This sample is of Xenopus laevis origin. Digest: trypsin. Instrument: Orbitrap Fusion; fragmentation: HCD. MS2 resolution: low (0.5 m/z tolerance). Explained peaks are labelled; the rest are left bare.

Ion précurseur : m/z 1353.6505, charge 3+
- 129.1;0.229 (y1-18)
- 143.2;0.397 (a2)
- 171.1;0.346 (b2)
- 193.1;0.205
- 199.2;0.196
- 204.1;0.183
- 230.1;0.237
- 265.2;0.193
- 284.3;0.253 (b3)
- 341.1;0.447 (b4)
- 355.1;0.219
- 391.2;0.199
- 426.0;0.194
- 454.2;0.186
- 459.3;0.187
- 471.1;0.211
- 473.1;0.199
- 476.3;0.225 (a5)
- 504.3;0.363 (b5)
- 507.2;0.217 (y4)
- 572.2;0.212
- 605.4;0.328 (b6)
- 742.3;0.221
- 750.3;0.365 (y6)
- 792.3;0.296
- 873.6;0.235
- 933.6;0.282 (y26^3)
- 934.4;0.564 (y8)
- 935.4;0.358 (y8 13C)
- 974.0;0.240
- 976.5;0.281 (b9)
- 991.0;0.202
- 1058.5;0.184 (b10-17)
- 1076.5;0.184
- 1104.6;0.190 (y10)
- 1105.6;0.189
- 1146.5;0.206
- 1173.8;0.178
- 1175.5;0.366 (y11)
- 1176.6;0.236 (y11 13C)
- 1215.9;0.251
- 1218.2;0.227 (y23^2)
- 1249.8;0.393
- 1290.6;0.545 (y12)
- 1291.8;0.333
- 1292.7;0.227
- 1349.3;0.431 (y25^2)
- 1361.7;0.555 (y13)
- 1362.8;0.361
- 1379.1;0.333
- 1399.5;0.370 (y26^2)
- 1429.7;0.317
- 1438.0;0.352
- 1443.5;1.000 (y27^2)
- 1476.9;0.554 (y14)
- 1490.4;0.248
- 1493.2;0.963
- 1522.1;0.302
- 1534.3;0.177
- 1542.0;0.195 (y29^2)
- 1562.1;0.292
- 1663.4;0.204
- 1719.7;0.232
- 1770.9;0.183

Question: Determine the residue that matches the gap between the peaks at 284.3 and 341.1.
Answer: The match is glycine (G): gap 56.8, residue mass 57.0.

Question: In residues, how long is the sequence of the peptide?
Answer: It contains 38 residues.

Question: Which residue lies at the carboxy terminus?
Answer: K = lysine.

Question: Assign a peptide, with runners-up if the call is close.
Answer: {"GILGYTQDQVVSTDFNGDTHSSIFDADAGIALNENFVK": "very high"}